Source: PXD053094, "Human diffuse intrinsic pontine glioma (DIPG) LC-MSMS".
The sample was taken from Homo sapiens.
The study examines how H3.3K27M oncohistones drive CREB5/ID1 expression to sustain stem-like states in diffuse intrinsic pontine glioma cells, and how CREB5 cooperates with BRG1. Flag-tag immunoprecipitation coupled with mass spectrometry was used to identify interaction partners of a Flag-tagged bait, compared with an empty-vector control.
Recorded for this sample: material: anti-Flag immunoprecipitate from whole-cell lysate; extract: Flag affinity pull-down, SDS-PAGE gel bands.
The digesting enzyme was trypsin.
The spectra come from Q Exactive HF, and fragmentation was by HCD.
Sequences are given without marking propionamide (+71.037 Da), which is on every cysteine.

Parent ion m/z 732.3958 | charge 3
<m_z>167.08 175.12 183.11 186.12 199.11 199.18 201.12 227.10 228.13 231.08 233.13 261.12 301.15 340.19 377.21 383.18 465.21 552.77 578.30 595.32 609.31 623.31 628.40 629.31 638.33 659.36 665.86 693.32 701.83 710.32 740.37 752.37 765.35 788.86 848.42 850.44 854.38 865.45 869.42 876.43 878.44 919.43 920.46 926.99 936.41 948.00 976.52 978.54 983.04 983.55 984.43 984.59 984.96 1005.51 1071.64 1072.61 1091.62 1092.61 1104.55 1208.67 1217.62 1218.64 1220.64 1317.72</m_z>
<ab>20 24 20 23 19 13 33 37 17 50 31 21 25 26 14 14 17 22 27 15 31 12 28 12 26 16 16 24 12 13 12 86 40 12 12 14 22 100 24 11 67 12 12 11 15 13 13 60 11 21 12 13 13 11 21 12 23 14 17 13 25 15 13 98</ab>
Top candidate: GKDPTEHIPEIILNNFTTR (prob. 90%)
PTMs: none
Formula: C97H155N27O31
Theoretical neutral mass: 2194.1382 Da
Share of listed intensity explained: 60%
Cleavages seen: 11 of 18
Species: Homo sapiens
Order not fixed by the main ion series: G1-K2, P4-H7, P9-E10, N15-F16
Fragment assignments: y1 +R (175.12), y3 +TT (377.21), y5 +NF (638.33), y6 +N (752.37), y7 +L (865.45), y8 +I (978.54), y9 +I (1091.62), y11 +PE (1317.72), y11++ (659.36), y16++ (948.00), y17++ +D (1005.51), b2 +GK (186.12), b3 +D (301.15), b7 (765.35), b7++ (383.18), b8 +I (878.44), b10 +PE (1104.55), b10++ (552.77), b11 +I (1217.62), b11++ (609.31), b12++ +I (665.86), y7-NH3 (848.42), a8 (850.44), internal PT (199.11), internal PE (227.10), internal LN (228.13), internal IPE (340.19), internal PTEH (465.21), internal PTEHI (578.30)